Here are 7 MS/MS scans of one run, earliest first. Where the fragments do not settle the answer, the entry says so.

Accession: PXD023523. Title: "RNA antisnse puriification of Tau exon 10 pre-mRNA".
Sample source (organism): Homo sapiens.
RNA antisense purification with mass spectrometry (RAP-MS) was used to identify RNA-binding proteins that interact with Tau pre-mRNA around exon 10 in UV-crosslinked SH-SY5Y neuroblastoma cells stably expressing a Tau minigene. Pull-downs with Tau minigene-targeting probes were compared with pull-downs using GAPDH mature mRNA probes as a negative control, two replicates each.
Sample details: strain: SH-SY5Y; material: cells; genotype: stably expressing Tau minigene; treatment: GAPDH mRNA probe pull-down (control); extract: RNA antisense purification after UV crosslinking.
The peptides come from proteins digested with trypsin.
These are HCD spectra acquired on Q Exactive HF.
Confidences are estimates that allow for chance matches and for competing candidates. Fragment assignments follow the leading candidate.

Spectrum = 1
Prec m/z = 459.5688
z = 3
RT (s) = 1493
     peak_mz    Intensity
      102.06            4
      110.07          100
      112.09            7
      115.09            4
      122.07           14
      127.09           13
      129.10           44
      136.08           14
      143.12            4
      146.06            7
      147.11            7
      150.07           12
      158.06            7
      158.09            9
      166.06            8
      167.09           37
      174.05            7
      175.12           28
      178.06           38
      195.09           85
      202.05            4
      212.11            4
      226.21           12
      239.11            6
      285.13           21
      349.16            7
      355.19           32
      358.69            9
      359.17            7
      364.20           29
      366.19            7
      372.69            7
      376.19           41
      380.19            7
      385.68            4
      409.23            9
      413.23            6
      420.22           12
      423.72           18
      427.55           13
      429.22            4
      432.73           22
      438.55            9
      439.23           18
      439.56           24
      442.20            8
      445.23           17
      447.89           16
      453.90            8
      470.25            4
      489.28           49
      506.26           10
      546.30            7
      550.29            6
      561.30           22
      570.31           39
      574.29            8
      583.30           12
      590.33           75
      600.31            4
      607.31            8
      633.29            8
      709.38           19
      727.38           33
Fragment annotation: 175.12: y1 +R, 376.19: y4 +GGS, 489.28: y5 +I, 590.33: y6 +T, 727.38: y7 +H, 364.20: y7++, 432.73: y8++ +H, 506.26: y9++ +F, 195.09: b2 +GH, 366.19: b3 +K[Carbamyl], 158.09: y1-NH3, 359.17: y4-NH3, 709.38: y7-H2O, 355.19: y7-H2O++, 423.72: y8-H2O++, 583.30: y10-NH3++, 349.16: b3-NH3, 633.29: b5-NH3, 385.68: b6-NH3++, 167.09: a2, 453.90: precursor-NH3+++, 239.11: HT internal, 285.13: FH internal, 110.07: imm(H), 112.09: imm(R-NH3)
Likeliest peptide: GHK[Carbamyl]FHHTIGGSR [probable]
Organism: Homo sapiens

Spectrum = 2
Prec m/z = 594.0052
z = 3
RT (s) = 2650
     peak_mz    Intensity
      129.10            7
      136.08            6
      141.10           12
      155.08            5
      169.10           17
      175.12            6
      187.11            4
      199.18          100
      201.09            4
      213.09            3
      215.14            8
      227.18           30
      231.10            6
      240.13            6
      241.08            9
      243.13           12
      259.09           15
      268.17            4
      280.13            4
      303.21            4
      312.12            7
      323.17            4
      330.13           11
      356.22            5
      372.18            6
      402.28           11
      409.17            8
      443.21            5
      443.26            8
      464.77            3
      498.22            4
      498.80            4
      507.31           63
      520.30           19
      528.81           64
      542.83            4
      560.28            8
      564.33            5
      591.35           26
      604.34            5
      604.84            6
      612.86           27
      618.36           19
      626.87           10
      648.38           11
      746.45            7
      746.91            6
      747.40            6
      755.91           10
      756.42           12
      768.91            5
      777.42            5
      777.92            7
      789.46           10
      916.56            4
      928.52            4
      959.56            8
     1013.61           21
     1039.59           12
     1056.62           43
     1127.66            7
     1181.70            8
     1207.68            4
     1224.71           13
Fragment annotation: 303.21: y2 +RK, 402.28: y3 +V, 618.36: y5 +SE, 789.46: y6 +K[Carbamyl], 959.56: y8 +GI, 1056.62: y9 +P, 528.81: y9++, 1127.66: y10 +A, 564.33: y10++, 1224.71: y11 +P, 612.86: y11++, 648.38: y12++ +A, 777.42: y14++ +EE, 227.18: b2 +II, 356.22: b3 +E, 129.10: y1-H2O, 443.26: y7-NH3++, 1039.59: y9-NH3, 520.30: y9-NH3++, 1207.68: y11-NH3, 604.34: y11-NH3++, 768.91: y14-NH3++, 199.18: a2, 141.10: AP-CO internal, 155.08: PG internal, 169.10: AP internal, 201.09: EA internal, 215.14: IE-CO internal, 231.10: EE-CO internal, 240.13: APA internal, 241.08: EE-H2O internal, 243.13: IE internal, 259.09: EE internal, 268.17: PGI internal, 312.12: EEA-H2O internal, 323.17: PAPG internal, 330.13: EEA internal, 372.18: IEE internal, 443.21: IEEA internal, 604.84: y11-NH3++ isotope, 777.92: y14++ isotope
Likeliest peptide: IIEEAPAPGIK[Carbamyl]SEVRK [probable]
Organism: Homo sapiens

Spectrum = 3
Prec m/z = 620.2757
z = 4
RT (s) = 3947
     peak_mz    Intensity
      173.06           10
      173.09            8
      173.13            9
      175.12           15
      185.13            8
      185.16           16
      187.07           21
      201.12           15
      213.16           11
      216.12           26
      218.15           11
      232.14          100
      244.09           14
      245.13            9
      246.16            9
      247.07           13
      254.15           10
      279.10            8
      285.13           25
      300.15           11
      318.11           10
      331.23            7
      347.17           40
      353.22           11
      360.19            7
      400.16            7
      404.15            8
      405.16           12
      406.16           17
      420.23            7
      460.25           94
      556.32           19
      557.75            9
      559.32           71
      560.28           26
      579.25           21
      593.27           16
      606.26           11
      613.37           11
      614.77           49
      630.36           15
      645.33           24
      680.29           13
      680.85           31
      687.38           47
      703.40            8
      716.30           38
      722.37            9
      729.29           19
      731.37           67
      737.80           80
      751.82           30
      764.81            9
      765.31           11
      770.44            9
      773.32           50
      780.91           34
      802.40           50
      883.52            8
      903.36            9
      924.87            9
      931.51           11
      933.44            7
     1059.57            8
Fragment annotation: 175.12: y1 +R, 232.14: y2 +G, 347.17: y3 +D, 460.25: y4 +L, 559.32: y5 +V, 630.36: y6 +A, 687.38: y7 +G, 802.40: y8 +D, 933.44: y9 +M, 285.13: b2 +FH, 400.16: b3 +D, 579.25: b9++, 614.77: b10++ +A, 680.29: b11++ +M, 737.80: b12++ +D, 773.32: b13++ +A, 924.87: b16++ +MDG, 606.26: b10-NH3++, 729.29: b12-NH3++, 764.81: b13-NH3++, 173.06: DG internal, 185.16: VL-CO internal, 187.07: DA internal, 213.16: VL internal, 244.09: DGA internal, 247.07: MD internal, 318.11: DAM internal, 765.31: b13-NH3++ isotope
Likeliest peptide: FHDK[Carbamyl]RDAEDAMDAMDGAVLDGR [favoured]

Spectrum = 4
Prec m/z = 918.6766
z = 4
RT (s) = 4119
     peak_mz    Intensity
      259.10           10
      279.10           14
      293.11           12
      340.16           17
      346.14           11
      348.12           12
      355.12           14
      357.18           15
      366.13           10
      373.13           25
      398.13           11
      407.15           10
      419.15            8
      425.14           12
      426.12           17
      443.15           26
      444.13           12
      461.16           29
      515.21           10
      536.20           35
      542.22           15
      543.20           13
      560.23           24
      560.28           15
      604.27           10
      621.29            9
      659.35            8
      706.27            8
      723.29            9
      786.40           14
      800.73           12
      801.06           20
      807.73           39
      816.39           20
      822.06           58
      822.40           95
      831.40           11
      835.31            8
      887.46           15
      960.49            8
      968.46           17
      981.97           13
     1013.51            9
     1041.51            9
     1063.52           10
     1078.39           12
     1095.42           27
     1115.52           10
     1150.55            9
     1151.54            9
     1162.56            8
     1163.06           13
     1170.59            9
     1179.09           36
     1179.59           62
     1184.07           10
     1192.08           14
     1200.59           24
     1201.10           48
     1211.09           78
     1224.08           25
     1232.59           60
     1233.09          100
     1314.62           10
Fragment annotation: -
Likeliest peptide: unidentified

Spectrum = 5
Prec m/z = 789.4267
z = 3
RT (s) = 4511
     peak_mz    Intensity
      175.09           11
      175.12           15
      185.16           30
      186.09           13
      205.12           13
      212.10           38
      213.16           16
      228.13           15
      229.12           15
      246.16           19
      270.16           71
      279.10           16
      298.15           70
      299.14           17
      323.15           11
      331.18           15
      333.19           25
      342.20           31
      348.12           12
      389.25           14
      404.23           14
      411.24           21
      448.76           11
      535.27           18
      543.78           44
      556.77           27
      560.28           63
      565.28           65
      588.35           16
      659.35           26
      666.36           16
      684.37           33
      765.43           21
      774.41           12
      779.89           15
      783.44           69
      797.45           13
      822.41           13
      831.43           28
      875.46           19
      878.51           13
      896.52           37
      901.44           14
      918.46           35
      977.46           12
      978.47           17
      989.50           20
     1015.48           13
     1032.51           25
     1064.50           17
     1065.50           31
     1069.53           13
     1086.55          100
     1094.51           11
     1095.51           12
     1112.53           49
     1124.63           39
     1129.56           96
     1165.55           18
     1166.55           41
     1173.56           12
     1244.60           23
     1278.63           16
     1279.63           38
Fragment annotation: 389.25: y3 +AK[Carbamyl]K, 588.35: y5 +AQ, 774.41: y7 +GE, 831.43: y8 +G, 918.46: y9 +S, 1032.51: y10 +N, 1129.56: y11 +P, 565.28: y11++, 213.16: b2 +LV, 684.37: b8, 783.44: b9 +V, 896.52: b10 +L, 1124.63: b12 +LD, 901.44: y9-NH3, 1015.48: y10-NH3, 1112.53: y11-NH3, 556.77: y11-NH3++, 666.36: b8-H2O, 765.43: b9-H2O, 878.51: b10-H2O, 185.16: a2, 299.14: PNS internal, 342.20: LLD internal
Likeliest peptide: LVGQGASAVLLDLPNSGGEAQAK[Carbamyl]K [probable]
Organism: Homo sapiens

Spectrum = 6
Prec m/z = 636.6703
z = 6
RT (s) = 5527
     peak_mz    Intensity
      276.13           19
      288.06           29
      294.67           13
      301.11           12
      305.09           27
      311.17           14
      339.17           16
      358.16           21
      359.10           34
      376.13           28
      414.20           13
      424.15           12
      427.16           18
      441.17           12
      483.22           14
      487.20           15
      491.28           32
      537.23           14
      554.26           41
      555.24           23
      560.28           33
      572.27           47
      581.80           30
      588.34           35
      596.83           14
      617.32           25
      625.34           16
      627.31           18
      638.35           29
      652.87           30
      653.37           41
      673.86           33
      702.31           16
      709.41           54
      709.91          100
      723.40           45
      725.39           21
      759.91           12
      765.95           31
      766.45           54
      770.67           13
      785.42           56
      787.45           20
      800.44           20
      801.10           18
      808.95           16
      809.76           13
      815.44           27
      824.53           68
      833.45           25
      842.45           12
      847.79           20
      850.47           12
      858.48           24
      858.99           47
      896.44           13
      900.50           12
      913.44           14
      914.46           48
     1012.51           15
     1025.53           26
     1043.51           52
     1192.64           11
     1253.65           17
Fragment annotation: 491.28: y5, 588.34: y6 +P, 294.67: y6++, 725.39: y7 +H, 1025.53: y10 +GKD, 581.80: y11++ +H, 617.32: y12++ +A, 673.86: y13++ +I, 723.40: y14++ +V, 808.95: y15++ +K[Carbamyl], 858.48: y16++ +V, 815.44: y22+++, 847.79: y23+++ +P, 414.20: b4, 572.27: b6 +SA, 800.44: y15-NH3++, 483.22: b5-H2O, 554.26: b6-H2O, 555.24: b6-NH3, 702.31: b7-NH3, 301.11: DNA internal, 858.99: y16++ isotope
Likeliest peptide: LDNASAFQGAVISPHYDSLLVK[Carbamyl]VIAHGKDHPTAATK [outside chance]

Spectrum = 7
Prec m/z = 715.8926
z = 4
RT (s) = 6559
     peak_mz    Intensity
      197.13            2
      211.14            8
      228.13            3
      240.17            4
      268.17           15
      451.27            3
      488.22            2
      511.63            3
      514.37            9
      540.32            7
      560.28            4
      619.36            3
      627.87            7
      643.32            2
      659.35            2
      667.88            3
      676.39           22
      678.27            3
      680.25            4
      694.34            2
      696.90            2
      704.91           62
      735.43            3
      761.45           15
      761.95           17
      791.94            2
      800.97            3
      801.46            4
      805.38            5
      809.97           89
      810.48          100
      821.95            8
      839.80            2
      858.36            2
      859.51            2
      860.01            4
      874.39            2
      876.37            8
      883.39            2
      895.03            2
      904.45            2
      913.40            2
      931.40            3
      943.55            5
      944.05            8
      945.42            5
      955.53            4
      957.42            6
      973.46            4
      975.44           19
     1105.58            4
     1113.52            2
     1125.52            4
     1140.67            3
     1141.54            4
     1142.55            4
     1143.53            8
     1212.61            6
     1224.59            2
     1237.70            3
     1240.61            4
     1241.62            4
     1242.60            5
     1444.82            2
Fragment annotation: 514.37: y4, 627.87: y11++, 676.39: y12++ +P, 451.27: y12+++, 704.91: y13++ +G, 761.45: y14++ +I, 809.97: y15++ +P, 540.32: y15+++, 859.51: y16++ +V, 895.03: y17++ +A, 943.55: y18++ +P, 680.25: b7, 876.37: b9 +PV, 975.44: b10 +V, 1143.53: b12 +PA, 1242.60: b13 +V, 1237.70: y11-NH3, 619.36: y11-NH3++, 667.88: y12-NH3++, 800.97: y15-H2O++, 801.46: y15-NH3++, 858.36: b9-H2O, 957.42: b10-H2O, 1125.52: b12-H2O, 1224.59: b13-H2O, 228.13: a3, 197.13: PV internal, 211.14: PI internal, 268.17: VPA internal, 761.95: y14++ isotope, 810.48: y15++ isotope, 860.01: y16++ isotope, 944.05: y18++ isotope
Likeliest peptide: ASPSPTDPVVPAVPIGPPPAGFRDILLR with an aluminium ion in place of three protons (+23.958 Da); the site is not settled [uncertain]